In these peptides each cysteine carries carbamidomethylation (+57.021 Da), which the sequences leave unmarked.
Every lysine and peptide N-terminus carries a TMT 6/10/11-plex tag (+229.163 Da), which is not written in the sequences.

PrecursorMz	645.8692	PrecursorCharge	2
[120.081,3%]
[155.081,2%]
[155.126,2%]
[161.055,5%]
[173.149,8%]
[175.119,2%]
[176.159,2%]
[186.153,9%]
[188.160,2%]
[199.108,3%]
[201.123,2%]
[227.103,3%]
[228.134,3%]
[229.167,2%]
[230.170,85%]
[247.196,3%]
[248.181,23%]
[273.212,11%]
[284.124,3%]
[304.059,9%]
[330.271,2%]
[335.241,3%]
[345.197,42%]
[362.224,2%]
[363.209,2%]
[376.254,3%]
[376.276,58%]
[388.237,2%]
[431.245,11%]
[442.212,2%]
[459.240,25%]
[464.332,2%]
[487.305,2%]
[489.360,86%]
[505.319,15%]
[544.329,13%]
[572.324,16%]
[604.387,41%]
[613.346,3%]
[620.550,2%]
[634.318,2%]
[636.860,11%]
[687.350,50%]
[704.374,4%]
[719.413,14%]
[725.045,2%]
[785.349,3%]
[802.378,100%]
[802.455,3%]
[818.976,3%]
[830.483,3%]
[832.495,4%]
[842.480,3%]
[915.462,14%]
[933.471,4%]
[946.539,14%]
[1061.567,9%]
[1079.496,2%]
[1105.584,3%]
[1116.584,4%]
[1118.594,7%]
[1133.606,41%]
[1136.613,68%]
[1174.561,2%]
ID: DNLDDIK
ID confidence: 99%
Modifications: only the fixed ones; Formula: C50[13C]8H97N11[15N]2O19; Theoretical neutral mass: 1289.7233 Da; Intensity explained: 67%; Bond coverage: 6 of 6; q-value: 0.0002; Protein match: Interferon-induced protein 44-like (IFI44L, Q53G44); Measured neutral mass: 1289.724 Da; Stretches of unproven order: none
Assigned peaks: b5 (802.38), y2 (489.36), tag ion (230.17), y1 (376.28), b4 (687.35), b1 (345.20), y3 (604.39), b2 (459.24), b3 (572.32), y6 (946.54), b6 (915.46), y4 (719.41), a3 (544.33), a2 (431.25), precursor-H2O++ (636.86), y5 (832.50), b5-NH3 (785.35), internal NL (228.13), b2-NH3 (442.21)

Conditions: Taxon: Homo sapiens. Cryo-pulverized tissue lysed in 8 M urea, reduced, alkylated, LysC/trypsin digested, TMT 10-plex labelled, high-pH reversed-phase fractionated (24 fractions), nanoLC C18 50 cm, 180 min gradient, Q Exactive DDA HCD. Sample details: material: lung tissue; clinical group: never-smoker lung adenocarcinoma without EGFR or ALK alteration; extract: tryptic peptides, high-pH reversed-phase fraction, global proteome; fraction: 21. Digestion of the proteins employed trypsin. Spectra were acquired by HCD fragmentation; the instrument was Q Exactive.